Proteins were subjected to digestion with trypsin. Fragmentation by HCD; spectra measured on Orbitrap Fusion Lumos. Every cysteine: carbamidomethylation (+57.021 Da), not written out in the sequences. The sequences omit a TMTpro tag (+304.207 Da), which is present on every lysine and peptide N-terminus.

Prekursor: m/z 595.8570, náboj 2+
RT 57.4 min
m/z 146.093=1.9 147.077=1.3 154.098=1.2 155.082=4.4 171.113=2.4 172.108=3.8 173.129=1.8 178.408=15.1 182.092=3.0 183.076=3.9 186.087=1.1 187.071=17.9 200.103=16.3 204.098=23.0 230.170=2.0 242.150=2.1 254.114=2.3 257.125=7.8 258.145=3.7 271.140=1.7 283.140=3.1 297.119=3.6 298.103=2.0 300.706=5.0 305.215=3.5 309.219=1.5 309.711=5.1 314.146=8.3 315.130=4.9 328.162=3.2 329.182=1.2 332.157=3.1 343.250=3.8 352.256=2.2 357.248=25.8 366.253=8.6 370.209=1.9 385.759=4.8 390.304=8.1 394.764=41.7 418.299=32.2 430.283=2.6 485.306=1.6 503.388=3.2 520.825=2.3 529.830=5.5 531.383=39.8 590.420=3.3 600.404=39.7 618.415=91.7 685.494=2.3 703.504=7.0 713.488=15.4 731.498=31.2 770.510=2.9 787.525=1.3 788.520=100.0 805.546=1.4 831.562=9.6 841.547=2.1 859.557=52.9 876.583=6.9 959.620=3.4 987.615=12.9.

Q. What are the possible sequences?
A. LLSLGAQAN
ID confidence: 0.99
Alternatives: -

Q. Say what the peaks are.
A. int(LG) 171.113; int(AQ-CO) 172.108; y2-H2O 186.087; y2-NH3 187.071; int(AQ) 200.103; y2 204.098; int(LGA) 242.150; int(GAQ) 257.125; int(SLG) 258.145; int(AQA) 271.140; whole tag 305.215; y3-H2O 314.146; y3-NH3 315.130; int(GAQA) 328.162; int(SLGA) 329.182; y3 332.157; int(LGAQ) 370.209; a1 390.304; b1 418.299; a2 503.388; b2 531.383; a3 590.420; b3-H2O 600.404; b3 618.415; a4 703.504; b4-H2O 713.488; b4 731.498; b5-H2O 770.510; b5 788.520; a6 831.562; b6-H2O 841.547; b6 859.557; a7 959.620; b7 987.615

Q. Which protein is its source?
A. ARF GTPase-activating protein GIT1 (GIT1, Q9Y2X7), residues 152 to 160 (shared; other genes: 2).

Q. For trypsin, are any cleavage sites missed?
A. None.

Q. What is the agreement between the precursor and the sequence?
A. The calculated m/z equals 595.8568; accordingly, the error equals +0.3 ppm.